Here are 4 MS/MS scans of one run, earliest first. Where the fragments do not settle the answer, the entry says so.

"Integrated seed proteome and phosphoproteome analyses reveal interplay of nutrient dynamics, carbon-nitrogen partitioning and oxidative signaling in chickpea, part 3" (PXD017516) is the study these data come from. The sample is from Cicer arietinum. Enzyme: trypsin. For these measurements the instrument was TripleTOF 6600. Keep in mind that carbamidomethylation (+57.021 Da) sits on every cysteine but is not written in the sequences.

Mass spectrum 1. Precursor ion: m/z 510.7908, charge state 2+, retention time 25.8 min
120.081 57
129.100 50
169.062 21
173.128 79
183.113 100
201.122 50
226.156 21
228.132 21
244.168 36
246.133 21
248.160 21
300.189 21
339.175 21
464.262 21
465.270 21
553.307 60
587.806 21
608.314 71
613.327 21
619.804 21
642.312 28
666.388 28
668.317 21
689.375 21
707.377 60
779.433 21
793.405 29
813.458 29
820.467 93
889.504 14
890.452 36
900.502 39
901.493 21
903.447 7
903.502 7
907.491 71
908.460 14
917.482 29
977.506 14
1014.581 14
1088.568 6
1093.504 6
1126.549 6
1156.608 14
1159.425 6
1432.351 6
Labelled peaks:
mz,ion
248.160,y2 +TK
608.314,y5 +TQM
707.377,y6 +V
820.467,y7 +L
907.491,y8 +S
201.122,b2 +LS
689.375,y6-18
890.452,y8-17
183.113,b2-18
173.128,a2
Top candidate: LSLVTQMTK
Probability correct: 90%

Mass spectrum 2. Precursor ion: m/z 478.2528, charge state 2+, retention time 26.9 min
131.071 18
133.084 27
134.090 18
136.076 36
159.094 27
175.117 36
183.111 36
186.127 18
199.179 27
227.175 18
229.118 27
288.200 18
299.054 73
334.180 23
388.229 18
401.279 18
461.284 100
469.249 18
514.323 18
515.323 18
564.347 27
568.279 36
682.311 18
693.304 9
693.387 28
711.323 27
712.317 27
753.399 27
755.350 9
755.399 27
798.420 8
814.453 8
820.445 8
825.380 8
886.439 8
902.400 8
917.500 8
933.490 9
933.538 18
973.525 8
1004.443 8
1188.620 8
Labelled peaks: none made
Top candidate: no peptide assigned

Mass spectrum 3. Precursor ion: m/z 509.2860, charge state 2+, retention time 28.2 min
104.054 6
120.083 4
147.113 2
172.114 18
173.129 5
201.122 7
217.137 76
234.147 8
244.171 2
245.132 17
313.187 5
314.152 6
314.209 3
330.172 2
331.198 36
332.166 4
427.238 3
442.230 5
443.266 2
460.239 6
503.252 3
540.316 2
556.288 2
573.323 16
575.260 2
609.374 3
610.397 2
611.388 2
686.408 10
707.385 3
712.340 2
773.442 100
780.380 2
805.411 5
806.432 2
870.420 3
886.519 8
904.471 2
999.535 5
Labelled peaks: none made
Top candidate: unknown

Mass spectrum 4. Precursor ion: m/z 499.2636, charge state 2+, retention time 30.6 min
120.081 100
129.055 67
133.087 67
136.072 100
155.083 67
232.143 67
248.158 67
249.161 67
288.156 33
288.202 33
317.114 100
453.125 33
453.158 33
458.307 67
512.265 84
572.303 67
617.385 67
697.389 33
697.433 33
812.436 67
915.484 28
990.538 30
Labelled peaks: none made
Top candidate: not identified